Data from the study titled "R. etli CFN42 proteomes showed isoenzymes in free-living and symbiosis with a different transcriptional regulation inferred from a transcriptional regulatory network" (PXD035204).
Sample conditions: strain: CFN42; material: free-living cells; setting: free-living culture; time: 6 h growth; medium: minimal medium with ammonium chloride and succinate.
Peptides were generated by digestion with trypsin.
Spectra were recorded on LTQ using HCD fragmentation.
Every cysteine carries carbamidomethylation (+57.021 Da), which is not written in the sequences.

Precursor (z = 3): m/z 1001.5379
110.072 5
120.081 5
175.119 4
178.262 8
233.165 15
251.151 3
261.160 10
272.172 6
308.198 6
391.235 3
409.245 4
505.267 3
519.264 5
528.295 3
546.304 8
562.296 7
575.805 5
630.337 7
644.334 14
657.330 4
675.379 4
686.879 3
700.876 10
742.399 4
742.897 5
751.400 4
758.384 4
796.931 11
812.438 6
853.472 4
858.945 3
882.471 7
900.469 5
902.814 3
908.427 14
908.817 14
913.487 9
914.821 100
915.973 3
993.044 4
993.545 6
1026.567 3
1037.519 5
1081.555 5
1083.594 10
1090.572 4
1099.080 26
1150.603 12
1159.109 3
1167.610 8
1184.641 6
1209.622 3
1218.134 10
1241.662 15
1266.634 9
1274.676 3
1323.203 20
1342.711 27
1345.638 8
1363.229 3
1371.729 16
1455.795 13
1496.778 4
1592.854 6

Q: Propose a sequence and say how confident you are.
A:
1. FLPPITHPDAAHLHLTGTGLTHLGSAATR: confident

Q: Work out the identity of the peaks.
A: 110.07: imm H; 120.08: imm F; 175.12: y1; 233.17: a2; 251.15: int HL; 261.16: b2; 308.20: int LPP; 409.25: int PPIT; 546.30: int PPITH; 562.30: y6; 675.38: y7; 796.93: y16++; 812.44: y8; 853.47: y17++; 882.47: y26+++; 913.49: y9; 914.82: y27+++; 993.04: y20++; 993.55: y20++ M+1; 1026.57: y10; 1083.59: y11; 1090.57: y22-NH3++; 1099.08: y22++; 1167.61: y23++; 1184.64: y12; 1209.62: y24-NH3++; 1218.13: y24++; 1241.66: y13; 1274.68: y25++; 1323.20: y26++; 1342.71: y14; 1371.73: y27++; 1455.80: y15; 1592.85: y16